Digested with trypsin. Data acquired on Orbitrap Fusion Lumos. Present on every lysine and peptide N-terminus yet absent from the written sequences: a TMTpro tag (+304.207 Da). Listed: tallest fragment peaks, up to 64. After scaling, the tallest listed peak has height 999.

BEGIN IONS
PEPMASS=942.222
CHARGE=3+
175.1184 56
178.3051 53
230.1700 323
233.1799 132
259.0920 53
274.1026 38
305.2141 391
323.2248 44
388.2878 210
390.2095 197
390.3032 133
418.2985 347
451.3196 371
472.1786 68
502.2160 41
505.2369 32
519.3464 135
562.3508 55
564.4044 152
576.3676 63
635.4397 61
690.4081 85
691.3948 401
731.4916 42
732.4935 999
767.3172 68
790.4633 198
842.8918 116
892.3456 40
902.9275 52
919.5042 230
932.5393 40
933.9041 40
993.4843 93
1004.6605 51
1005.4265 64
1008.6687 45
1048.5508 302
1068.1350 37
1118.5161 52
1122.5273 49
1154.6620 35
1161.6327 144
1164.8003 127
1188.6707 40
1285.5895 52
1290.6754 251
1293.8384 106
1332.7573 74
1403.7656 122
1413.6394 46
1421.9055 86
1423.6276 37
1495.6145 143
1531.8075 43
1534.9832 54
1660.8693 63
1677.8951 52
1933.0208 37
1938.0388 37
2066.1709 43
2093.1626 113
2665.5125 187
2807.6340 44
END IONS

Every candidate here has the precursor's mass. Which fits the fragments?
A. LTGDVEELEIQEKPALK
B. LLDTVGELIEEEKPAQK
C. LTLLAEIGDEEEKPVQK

The answer is A. The b and y ion matches total 21 for A, 2 for B and 3 for C.

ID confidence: 99%
Explained peaks:
- internal EE, 259.0920
- internal TGD, 274.1026
- tag ion, 305.2141
- a1, 390.3032
- b1, 418.2985
- y1, 451.3196
- b2, 519.3464
- internal EK, 562.3508
- y2, 564.4044
- b3, 576.3676
- y3, 635.4397
- internal QEK, 690.4081
- b4, 691.3948
- y4, 732.4935
- b5, 790.4633
- b6, 919.5042
- b7, 1048.5508
- b8, 1161.6327
- y5, 1164.8003
- b9, 1290.6754
- y6, 1293.8384
- b10, 1403.7656
- y7, 1421.9055
- b11, 1531.8075
- y8, 1534.9832
- b12, 1660.8693
- b13, 2093.1626